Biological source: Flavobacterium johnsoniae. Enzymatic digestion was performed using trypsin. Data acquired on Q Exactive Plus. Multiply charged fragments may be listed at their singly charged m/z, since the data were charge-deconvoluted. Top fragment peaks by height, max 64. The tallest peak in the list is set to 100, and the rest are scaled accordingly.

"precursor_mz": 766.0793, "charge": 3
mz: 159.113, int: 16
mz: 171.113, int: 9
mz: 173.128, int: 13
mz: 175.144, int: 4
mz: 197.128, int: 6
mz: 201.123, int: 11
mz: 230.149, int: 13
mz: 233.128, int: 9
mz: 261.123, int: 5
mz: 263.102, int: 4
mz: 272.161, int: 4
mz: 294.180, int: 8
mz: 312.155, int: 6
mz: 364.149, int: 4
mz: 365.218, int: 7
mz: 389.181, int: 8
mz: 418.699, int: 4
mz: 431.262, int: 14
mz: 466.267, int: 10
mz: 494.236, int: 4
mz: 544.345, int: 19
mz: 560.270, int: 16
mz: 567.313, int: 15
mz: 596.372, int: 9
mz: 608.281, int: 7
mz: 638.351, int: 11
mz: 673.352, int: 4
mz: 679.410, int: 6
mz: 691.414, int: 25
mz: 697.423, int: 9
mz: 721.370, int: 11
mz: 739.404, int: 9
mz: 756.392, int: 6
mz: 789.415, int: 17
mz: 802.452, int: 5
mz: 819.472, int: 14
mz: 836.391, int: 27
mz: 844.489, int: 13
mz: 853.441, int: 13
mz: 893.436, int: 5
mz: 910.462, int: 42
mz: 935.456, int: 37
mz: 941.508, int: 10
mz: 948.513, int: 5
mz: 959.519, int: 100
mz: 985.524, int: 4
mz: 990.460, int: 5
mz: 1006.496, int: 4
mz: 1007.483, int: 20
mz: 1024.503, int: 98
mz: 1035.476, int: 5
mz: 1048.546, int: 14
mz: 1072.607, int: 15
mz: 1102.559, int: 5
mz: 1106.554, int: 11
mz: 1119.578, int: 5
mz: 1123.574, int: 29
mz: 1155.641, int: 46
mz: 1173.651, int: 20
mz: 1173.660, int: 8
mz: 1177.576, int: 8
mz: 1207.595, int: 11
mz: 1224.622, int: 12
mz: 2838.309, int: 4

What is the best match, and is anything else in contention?
GITKPVTFDITVNGNTATTAFK
Estimated probability: 99%

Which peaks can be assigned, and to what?
171.113 is b2, 173.128 is int(VT-CO), 197.128 is int(PV), 201.123 is int(VT), 230.149 is int(TK), 263.102 is int(FD), 272.161 is b3, 294.180 is y2, 364.149 is int(TFD), 365.218 is y3, 466.267 is y4, 560.270 is int(PVTFD), 567.313 is y5, 596.372 is b6, 638.351 is y6, 673.352 is int(PVTFDI), 679.410 is b7-H2O, 697.423 is b7, 739.404 is y7, 844.489 is b8, 853.441 is y8, 893.436 is y9-NH3, 910.462 is y9, 941.508 is b9-H2O, 959.519 is b9, 1006.496 is y10-H2O, 1007.483 is y10-NH3, 1024.503 is y10, 1072.607 is b10, 1106.554 is y11-NH3, 1123.574 is y11, 1155.641 is b11-H2O, 1173.651 is b11, 1207.595 is y12-NH3, 1224.622 is y12

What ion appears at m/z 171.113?
It is b2 at m/z 171.113: the first 2 residues (GI), charge 1+.

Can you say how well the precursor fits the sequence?
The deviation from the calculated m/z of 766.0776 is +2.2 ppm.

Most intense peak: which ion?
m/z 959.519 = b9; the first 9 residues (GITKPVTFD), charge 1+.

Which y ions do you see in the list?
y2, y3, y4, y5, y6, y7, y8, y9, y10, y11 and y12.